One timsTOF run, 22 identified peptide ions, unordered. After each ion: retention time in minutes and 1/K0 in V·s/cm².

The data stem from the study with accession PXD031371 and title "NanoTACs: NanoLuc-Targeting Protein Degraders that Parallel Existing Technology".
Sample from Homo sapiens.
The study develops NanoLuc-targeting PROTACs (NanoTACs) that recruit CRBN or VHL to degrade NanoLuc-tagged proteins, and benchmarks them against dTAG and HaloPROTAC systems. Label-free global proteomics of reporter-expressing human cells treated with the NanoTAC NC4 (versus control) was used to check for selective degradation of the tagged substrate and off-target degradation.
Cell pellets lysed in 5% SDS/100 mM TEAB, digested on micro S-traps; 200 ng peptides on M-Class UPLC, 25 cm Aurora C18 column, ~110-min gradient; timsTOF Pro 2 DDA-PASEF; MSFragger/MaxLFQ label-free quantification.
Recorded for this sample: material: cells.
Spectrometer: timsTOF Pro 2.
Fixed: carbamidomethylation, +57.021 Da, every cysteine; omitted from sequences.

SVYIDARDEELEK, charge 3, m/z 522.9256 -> 1/K0 0.789, RT 54.9 min
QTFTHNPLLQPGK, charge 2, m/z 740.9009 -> 1/K0 0.982, RT 54.3 min
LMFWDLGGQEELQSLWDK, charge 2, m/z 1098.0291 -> 1/K0 1.163, RT 113.2 min
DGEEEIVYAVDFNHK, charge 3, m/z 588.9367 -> 1/K0 0.841, RT 82.5 min
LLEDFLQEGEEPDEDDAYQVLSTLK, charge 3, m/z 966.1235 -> 1/K0 1.023, RT 110.5 min
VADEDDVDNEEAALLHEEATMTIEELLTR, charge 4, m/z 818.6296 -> 1/K0 0.994, RT 114.1 min
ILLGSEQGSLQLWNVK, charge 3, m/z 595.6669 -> 1/K0 0.901, RT 97.1 min
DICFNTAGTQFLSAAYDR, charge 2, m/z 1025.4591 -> 1/K0 1.141, RT 99.4 min
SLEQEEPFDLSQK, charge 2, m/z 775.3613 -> 1/K0 0.988, RT 71.4 min
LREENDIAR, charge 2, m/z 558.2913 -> 1/K0 0.867, RT 14.4 min
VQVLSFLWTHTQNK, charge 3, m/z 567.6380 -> 1/K0 0.777, RT 91.9 min
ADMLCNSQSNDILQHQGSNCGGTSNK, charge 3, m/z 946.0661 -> 1/K0 0.953, RT 56.8 min
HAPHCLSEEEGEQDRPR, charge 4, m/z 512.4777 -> 1/K0 0.803, RT 17.1 min
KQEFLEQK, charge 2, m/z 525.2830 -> 1/K0 0.840, RT 15.3 min
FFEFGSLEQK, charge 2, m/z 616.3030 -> 1/K0 0.904, RT 85.7 min
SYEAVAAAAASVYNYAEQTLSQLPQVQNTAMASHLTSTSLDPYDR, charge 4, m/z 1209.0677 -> 1/K0 1.127, RT 118.1 min
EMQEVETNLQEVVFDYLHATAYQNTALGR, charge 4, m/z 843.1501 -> 1/K0 0.991, RT 113.0 min
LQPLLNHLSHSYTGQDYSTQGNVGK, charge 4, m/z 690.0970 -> 1/K0 0.925, RT 68.1 min
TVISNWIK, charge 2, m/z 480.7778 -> 1/K0 0.798, RT 72.0 min
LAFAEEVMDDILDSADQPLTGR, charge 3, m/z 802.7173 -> 1/K0 0.973, RT 116.8 min
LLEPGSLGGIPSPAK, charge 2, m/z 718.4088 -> 1/K0 0.972, RT 80.5 min
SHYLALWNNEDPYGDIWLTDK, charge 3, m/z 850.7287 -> 1/K0 0.918, RT 102.9 min